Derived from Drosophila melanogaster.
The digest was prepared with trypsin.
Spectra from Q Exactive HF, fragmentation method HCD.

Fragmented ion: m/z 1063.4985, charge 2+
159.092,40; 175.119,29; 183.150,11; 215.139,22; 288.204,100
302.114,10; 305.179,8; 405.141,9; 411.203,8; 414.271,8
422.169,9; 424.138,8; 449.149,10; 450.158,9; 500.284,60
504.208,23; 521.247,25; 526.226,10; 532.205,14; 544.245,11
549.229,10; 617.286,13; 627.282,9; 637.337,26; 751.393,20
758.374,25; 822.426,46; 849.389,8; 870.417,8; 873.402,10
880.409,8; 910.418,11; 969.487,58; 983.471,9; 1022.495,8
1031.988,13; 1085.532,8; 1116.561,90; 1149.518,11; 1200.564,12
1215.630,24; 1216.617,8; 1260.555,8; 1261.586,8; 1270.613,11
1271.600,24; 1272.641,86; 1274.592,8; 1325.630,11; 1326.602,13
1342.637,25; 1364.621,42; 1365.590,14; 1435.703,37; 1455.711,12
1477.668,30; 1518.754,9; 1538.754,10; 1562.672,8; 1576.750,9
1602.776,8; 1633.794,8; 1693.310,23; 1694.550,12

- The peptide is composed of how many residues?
  Residue count: 17.

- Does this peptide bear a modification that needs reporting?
  Yes, the peptide carries oxidation on M5.

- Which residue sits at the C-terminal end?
  That is arginine (R).

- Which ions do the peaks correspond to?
  175.119 y1+
288.204 y2+
500.284 y4+
637.337 y5+
751.393 y6+
822.426 y7+
969.487 y8+
1116.561 y9+
1215.630 y10+
1272.641 y11+
1435.703 y12+
849.389 y14++
544.245 b4+
1518.754 y13-CH4SO+
411.203 b3-H2O+
526.226 b4-H2O+
627.282 b5-CH4SO+
215.139 a2+
302.114 WD internal
449.149 WDM[Oxidation] internal
159.092 imm W

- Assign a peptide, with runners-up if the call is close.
  #1 EIWDM[Oxidation]YGVFFANHPDLR (very high)